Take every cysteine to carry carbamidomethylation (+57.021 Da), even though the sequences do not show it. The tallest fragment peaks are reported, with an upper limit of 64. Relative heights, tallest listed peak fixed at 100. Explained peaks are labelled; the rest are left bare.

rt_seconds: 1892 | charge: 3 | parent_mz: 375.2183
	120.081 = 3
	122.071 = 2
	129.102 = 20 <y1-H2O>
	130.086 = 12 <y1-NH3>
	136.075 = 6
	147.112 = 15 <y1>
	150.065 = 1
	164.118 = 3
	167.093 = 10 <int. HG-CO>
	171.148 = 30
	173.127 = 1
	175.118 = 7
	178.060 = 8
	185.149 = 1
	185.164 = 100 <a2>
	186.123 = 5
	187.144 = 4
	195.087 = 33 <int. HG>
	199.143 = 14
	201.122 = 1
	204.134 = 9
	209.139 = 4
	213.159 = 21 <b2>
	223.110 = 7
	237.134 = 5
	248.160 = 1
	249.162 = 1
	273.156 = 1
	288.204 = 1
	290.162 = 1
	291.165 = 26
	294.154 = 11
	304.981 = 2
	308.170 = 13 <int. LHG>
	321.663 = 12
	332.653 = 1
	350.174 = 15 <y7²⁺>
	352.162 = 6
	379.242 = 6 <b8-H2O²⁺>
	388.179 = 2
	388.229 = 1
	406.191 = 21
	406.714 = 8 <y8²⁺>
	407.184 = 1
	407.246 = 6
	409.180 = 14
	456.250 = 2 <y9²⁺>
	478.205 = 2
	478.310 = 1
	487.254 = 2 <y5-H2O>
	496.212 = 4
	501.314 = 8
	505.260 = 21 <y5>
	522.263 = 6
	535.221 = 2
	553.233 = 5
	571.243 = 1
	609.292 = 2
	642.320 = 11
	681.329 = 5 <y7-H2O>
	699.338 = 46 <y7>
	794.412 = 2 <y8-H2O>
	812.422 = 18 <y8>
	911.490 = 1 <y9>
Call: VLVLHGGVSDK, probability 55%; else VLVLGHGVSDK, probability 40%
The order of two neighbouring residues is in doubt.

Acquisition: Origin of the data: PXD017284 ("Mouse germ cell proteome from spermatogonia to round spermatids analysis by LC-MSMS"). The biological source of the sample is Mus musculus. Sample conditions: material: male germ cells; fraction: fraction 3. Protein cleavage by trypsin. Measured on Q Exactive HF (HCD).